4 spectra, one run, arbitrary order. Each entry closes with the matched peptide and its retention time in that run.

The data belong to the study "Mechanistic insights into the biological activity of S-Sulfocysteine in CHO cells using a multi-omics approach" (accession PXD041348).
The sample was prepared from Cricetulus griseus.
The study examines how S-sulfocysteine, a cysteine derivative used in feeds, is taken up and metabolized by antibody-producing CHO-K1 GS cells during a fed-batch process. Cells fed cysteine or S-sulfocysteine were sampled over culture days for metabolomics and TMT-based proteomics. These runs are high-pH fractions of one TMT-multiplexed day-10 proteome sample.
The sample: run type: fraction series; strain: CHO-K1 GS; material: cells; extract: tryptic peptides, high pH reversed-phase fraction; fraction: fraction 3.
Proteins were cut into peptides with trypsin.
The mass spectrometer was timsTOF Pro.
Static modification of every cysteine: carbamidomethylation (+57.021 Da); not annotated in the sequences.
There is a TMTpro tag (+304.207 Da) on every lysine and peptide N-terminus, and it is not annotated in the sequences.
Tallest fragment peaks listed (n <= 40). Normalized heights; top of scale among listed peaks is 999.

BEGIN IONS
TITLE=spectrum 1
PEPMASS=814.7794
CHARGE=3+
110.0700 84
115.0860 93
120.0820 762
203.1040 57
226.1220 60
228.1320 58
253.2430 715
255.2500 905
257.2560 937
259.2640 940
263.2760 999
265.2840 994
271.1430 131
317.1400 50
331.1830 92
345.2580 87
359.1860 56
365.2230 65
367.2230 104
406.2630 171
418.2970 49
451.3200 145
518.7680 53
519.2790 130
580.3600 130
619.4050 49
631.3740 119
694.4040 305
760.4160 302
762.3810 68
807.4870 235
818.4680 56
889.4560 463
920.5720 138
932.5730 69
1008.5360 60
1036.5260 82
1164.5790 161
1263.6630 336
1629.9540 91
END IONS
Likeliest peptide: TPQEEFQVQMLLNEK
Conf.: secure
Competing matches: none in contention
Ions assigned: 120.0820 imm. F, 406.2630 b(1), 451.3200 y(1), 580.3600 y(2), 631.3740 b(3), 694.4040 y(3), 760.4160 b(4), 807.4870 y(4), 889.4560 b(5), 920.5720 y(5), 1008.5360 a(6), 1036.5260 b(6), 1164.5790 b(7), 1263.6630 b(8)
Eluted at 140.5 min

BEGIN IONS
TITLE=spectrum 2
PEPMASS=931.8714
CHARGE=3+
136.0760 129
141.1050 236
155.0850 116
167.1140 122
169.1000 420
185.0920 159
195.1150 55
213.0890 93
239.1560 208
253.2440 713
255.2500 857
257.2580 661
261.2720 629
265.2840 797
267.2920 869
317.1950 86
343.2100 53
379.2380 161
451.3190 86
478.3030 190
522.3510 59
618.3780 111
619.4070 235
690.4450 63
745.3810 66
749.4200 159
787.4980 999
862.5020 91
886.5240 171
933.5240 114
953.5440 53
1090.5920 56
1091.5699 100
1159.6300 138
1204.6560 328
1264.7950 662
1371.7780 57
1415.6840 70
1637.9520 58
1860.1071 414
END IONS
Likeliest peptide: DVVMLDNLPDLPPALVPAPAK
Conf.: secure
Competing matches: none in contention
Ions assigned: 451.3190 y(1), 478.3030 int(PPALV), 522.3510 y(2), 618.3780 b(3), 619.4070 y(3), 690.4450 y(4), 749.4200 b(4), 787.4980 y(5), 862.5020 b(5), 1091.5699 b(7), 1204.6560 b(8), 1264.7950 y(10)
Eluted at 169.0 min

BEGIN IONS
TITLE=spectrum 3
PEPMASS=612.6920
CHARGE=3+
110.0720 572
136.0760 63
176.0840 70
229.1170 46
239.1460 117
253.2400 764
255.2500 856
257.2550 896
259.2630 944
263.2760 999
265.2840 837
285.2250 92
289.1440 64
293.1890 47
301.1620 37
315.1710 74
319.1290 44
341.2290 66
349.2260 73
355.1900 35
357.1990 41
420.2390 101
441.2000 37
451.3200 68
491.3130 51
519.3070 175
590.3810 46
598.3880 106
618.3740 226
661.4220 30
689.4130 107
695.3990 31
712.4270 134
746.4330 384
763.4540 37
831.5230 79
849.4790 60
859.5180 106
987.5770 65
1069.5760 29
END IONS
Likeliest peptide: DVVAGIQHNFK
Conf.: secure
Competing matches: none in contention
Ions assigned: 110.0720 imm. H, 420.2390 b(1), 451.3200 y(1), 491.3130 a(2), 519.3070 b(2), 590.3810 a(3), 598.3880 y(2), 618.3740 b(3), 661.4220 a(4), 689.4130 b(4), 695.3990 y(3)-NH3, 712.4270 y(3), 746.4330 b(5), 831.5230 a(6), 849.4790 y(4), 859.5180 b(6), 987.5770 b(7)
Eluted at 96.9 min

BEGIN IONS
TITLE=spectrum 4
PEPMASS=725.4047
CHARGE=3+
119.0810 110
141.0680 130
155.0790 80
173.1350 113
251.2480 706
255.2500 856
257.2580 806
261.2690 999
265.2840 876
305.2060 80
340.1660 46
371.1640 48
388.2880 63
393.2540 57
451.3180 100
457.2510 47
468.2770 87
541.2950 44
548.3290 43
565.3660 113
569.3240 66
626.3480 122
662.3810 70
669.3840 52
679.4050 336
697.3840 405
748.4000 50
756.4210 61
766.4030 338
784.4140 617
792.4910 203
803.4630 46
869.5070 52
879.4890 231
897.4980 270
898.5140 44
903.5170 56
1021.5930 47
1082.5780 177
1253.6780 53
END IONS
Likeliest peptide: YTGASLQGATQLNNK
Conf.: secure
Competing matches: none in contention
Ions assigned: 451.3180 y(1), 468.2770 b(1), 565.3660 y(2), 569.3240 b(2), 626.3480 b(3), 662.3810 y(3)-NH3, 669.3840 a(4), 679.4050 y(3), 697.3840 b(4), 756.4210 a(5), 766.4030 b(5)-H2O, 784.4140 b(5), 792.4910 y(4), 869.5070 a(6), 879.4890 b(6)-H2O, 897.4980 b(6), 903.5170 y(5)-NH3, 1021.5930 y(6), 1082.5780 b(8)
Eluted at 92.5 min